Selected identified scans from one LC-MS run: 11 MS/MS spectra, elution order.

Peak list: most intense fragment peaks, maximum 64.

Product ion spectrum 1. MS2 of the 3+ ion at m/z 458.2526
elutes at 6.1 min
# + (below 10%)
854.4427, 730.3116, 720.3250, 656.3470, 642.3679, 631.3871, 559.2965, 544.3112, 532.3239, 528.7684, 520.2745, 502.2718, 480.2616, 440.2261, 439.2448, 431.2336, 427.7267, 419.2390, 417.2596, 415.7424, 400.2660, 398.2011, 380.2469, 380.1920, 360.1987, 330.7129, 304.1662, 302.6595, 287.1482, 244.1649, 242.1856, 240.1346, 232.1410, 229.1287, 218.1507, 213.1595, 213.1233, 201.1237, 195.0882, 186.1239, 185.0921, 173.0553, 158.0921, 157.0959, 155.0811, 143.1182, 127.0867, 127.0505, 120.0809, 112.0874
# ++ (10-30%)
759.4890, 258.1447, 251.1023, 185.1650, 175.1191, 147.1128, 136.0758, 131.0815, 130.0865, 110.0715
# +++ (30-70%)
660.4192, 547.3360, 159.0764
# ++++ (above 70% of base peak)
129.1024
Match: GDLKEVREEVAK (confidence 0.90)
Fragment annotation:
mz,ion
129.1024,y1-H2O
258.1447,a3
147.1128,y1
130.0865,y1-NH3
544.3112,y9++
201.1237,y2-NH3
480.2616,y8++
218.1507,y2
415.7424,y7++
173.0553,b2
112.0874,immonium R-NH3
439.2448,y11+++
528.7684,b9++

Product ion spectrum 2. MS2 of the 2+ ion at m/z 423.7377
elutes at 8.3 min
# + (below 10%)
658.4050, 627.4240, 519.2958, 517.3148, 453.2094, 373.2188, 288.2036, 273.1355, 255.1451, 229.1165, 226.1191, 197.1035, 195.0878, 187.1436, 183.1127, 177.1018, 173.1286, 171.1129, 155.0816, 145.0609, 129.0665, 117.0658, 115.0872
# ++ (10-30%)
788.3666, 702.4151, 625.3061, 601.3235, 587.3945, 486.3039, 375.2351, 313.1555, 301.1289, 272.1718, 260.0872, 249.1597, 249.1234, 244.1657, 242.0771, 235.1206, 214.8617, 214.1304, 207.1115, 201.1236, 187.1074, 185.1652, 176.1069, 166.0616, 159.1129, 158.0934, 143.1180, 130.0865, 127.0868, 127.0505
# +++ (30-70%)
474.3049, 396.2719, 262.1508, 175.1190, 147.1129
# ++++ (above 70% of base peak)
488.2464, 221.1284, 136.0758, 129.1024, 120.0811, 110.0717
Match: GSDLVTVR (confidence 0.98)
Fragment annotation:
mz,ion
175.1190,y1
474.3049,y4
375.2351,y3
242.0771,b3-H2O
702.4151,y6
158.0934,y1-NH3
127.0505,b2-H2O
260.0872,b3
145.0609,b2
117.0658,a2

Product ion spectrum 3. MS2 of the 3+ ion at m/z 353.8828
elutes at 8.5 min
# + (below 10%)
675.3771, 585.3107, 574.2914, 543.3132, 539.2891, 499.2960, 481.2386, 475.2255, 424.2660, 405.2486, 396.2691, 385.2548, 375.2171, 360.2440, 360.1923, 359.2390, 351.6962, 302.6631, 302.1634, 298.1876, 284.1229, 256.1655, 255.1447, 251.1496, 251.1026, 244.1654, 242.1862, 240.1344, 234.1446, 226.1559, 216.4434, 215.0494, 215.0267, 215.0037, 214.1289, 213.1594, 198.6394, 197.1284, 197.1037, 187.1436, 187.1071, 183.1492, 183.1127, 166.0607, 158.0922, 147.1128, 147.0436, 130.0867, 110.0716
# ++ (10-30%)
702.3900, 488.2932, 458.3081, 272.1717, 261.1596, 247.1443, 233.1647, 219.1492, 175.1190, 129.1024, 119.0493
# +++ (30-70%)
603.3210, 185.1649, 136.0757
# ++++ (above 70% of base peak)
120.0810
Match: KLYVGNIPR (confidence 0.99)
Fragment annotation:
mz,ion
136.0757,immonium Y
272.1717,y2
175.1190,y1
539.2891,y5-NH3
405.2486,b3
255.1447,y2-NH3
385.2548,y3
675.3771,b6
242.1862,b2
158.0922,y1-NH3
499.2960,y4

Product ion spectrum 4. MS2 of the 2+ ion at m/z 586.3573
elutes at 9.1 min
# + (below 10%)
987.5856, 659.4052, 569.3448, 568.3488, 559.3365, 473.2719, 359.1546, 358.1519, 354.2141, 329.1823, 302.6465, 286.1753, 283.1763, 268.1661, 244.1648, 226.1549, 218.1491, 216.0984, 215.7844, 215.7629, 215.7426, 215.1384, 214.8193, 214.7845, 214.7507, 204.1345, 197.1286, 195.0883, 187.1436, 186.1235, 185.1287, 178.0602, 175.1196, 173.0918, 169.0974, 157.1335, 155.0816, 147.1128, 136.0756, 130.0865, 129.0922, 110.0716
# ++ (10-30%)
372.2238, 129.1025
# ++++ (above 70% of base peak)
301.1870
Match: ALTNLALKEAK (confidence 0.90)
Fragment annotation:
mz,ion
129.1025,y1-H2O
147.1128,y1
268.1661,b3-H2O
157.1335,a2
130.0865,y1-NH3
185.1287,b2
659.4052,y6
987.5856,y9
329.1823,y3-H2O
218.1491,y2
286.1753,b3

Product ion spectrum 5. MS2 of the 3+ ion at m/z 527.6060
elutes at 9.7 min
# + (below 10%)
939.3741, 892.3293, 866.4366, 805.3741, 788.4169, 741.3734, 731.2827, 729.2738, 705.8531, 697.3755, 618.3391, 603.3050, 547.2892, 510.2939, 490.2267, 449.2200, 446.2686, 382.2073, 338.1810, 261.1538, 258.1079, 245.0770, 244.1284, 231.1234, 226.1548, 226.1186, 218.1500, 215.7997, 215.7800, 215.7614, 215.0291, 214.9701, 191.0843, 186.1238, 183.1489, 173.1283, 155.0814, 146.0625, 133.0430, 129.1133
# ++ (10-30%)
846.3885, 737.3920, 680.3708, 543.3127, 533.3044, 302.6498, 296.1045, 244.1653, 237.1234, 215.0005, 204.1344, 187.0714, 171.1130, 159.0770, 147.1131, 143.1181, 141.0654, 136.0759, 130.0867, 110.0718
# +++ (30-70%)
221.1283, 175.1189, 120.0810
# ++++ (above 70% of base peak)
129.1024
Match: VADALKHPNWNMGK (confidence 0.90)
Fragment annotation:
mz,ion
129.1024,y1-H2O
143.1181,a2
110.0718,immonium H
147.1131,y1
171.1130,b2
846.3885,y7
130.0867,y1-NH3
204.1344,y2
186.1238,y2-H2O
741.3734,y13++
705.8531,y12++
449.2200,y4

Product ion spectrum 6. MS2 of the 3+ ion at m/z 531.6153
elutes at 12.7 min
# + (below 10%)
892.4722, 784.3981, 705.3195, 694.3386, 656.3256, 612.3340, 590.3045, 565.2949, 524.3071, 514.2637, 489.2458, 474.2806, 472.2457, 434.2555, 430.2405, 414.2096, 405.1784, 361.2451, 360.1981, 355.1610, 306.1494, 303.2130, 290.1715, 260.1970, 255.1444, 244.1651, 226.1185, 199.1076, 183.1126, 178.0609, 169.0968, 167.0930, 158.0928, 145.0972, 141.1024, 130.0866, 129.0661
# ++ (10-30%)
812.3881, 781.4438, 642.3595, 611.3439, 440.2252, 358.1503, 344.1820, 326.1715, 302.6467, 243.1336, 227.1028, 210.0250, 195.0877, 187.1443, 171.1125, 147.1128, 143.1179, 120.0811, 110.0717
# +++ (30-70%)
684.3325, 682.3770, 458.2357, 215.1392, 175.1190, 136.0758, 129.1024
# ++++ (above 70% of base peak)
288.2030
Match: ERATPEQVASYTLK (confidence 0.99)
Fragment annotation:
mz,ion
129.1024,y1-H2O
458.2357,b4
136.0758,immonium Y
682.3770,y6
684.3325,b6
812.3881,b7
781.4438,y7
147.1128,y1
611.3439,y5
440.2252,b4-H2O
130.0866,y1-NH3
361.2451,y3
260.1970,y2
355.1610,internal-PEQ
430.2405,a4
892.4722,y8-NH3
524.3071,y4
784.3981,a7

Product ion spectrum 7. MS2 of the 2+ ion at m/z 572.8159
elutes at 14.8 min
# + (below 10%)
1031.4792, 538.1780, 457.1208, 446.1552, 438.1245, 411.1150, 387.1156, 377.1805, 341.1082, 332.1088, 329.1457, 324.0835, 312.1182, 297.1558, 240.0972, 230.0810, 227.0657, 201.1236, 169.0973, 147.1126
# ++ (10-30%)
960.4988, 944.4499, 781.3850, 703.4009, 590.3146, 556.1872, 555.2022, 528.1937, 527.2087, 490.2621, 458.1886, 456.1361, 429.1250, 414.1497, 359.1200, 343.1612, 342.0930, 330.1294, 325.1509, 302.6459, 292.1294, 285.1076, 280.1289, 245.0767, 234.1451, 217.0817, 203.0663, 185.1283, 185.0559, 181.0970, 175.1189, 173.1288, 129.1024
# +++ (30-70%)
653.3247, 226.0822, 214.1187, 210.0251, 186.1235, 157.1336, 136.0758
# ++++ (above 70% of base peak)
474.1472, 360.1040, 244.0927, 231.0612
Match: ALEQLDAAVSK (confidence 0.90)
Fragment annotation:
mz,ion
157.1336,a2
185.1283,b2
129.1024,y1-H2O
590.3146,y6
234.1451,y2
703.4009,y7
960.4988,y9
147.1126,y1
Likely also present: LSYQYISDR, 2+, precursor 572.79. Ions: y1 175.1189, b2 201.1236, y3 377.1805, y4 490.2621, y5 653.3247, y6 781.3850, y7 944.4499, y8 1031.4792

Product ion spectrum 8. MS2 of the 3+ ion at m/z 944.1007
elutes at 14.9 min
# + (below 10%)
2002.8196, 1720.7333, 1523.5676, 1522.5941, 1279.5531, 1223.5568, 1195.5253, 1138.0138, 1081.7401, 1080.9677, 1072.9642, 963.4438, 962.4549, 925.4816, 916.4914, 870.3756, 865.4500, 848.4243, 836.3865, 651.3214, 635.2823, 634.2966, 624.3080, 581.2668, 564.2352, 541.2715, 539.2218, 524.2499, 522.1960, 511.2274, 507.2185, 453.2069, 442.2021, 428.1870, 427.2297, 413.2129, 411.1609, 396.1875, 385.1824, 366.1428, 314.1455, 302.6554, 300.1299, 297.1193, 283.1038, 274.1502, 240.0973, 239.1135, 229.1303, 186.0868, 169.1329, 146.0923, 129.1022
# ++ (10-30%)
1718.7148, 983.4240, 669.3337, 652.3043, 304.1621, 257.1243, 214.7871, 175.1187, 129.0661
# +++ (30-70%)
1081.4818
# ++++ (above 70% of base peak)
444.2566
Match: GAQQGNLPVPEGC[Carbamidomethyl]TDRNAENYDPTAR (confidence 0.90)
Fragment annotation:
mz,ion
444.2566,y4
1081.4818,y19++
983.4240,y17++
257.1243,b3
652.3043,b7-NH3
669.3337,b7
129.0661,b2
175.1187,y1
539.2218,b6-NH3
1223.5568,y22++
240.0973,b3-NH3
870.3756,y15++
239.1135,b3-H2O
541.2715,y5-H2O
1138.0138,y20++
300.1299,internal-QGN
385.1824,b4
413.2129,internal-QGNL
865.4500,b9
186.0868,internal-QG
427.2297,y4-NH3
836.3865,y7
314.1455,internal-QQG
229.1303,a3
651.3214,b7-H2O
442.2021,b5
1072.9642,y19-NH3++
848.4243,b9-NH3
428.1870,internal-QQGN

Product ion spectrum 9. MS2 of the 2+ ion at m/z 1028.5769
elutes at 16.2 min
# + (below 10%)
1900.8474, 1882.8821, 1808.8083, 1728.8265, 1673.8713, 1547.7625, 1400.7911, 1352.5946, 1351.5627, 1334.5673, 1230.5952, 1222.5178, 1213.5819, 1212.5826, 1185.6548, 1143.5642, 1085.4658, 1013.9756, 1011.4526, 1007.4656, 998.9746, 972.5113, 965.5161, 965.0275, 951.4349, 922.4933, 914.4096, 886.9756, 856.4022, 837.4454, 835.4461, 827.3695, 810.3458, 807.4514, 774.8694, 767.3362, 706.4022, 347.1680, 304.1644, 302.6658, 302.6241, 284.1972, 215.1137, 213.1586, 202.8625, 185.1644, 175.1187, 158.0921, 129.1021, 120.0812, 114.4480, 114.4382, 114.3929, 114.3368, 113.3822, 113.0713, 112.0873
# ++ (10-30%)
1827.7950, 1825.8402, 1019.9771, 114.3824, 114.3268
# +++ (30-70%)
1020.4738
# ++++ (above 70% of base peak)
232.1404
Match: IVAVGTDSKGNINIEELRK (confidence 0.90)
Fragment annotation:
mz,ion
284.1972,b3
1185.6548,y10
213.1586,b2
1673.8713,y15
922.4933,y17++
886.9756,y16++
112.0873,immonium R-NH3
185.1644,a2
1400.7911,y12
837.4454,y15++
129.1021,y1-H2O
Likely also present: VGFVFREHGNSPGYYDGR, 2+, precursor 1028.99. Ions: y1 175.1187, y2 232.1404, b3 304.1644, y3 347.1680, b6 706.4022, y7 827.3695, b7 835.4461, y10 1085.4658, b10 1143.5642, y11 1222.5178, b11 1230.5952, y12 1351.5627

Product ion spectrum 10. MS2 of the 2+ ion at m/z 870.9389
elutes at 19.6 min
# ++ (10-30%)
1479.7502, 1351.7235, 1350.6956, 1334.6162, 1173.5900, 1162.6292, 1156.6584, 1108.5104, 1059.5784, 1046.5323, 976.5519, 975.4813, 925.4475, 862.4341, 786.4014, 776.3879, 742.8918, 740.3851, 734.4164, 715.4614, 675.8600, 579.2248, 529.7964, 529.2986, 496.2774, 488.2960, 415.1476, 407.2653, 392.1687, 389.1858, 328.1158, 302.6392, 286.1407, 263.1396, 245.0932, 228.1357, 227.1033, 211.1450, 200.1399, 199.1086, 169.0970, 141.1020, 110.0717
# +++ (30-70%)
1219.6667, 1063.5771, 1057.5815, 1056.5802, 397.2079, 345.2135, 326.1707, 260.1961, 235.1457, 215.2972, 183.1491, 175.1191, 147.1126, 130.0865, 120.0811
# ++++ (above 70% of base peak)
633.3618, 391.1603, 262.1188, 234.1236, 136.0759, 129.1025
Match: NFEMGVSNKTPEFIK (confidence 0.99)
Fragment annotation:
mz,ion
262.1188,b2
391.1603,b3
129.1025,y1-H2O
633.3618,y5
234.1236,a2
147.1126,y1
1063.5771,y9
1219.6667,y11
120.0811,immonium F
130.0865,y1-NH3
260.1961,y2
1350.6956,y12
407.2653,y3
734.4164,y6
1108.5104,b10
245.0932,b2-NH3
675.8600,y12++
862.4341,prec-NH3++
227.1033,internal-PE
1162.6292,y10
740.3851,y13++
1479.7502,y13
976.5519,y8
199.1086,internal-TP
579.2248,b5
1334.6162,b12

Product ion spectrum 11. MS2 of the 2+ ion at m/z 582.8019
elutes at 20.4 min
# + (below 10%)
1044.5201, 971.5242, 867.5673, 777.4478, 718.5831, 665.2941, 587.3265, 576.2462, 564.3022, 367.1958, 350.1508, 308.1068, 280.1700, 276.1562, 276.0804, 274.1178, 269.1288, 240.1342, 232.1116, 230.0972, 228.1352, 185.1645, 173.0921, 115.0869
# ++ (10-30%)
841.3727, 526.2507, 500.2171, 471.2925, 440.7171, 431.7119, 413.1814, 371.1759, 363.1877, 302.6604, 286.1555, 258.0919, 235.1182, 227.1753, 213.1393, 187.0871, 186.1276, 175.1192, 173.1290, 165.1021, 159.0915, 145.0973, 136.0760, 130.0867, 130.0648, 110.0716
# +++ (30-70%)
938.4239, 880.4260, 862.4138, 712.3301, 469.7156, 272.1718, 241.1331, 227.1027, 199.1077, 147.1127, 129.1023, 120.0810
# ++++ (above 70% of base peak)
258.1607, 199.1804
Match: LLPEWYSEK (confidence 0.99)
Fragment annotation:
mz,ion
199.1804,a2
129.1023,y1-H2O
938.4239,y7
712.3301,y5
147.1127,y1
469.7156,y7++
159.0915,immonium W
227.1753,b2
841.3727,y6
363.1877,y3
136.0760,immonium Y
526.2507,y4
130.0867,y1-NH3
413.1814,internal-PEW
576.2462,internal-PEWY
276.1562,y2

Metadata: The sample originates from Brachypodium distachyon. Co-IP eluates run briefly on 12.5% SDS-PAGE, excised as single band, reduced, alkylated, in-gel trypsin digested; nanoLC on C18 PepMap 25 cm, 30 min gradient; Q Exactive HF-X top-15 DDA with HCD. Sample conditions: material: leaf; health: healthy; extract: co-immunoprecipitation eluate, in-gel trypsin digest. Digestion of the proteins employed trypsin. The technique used to fragment the peptides was HCD.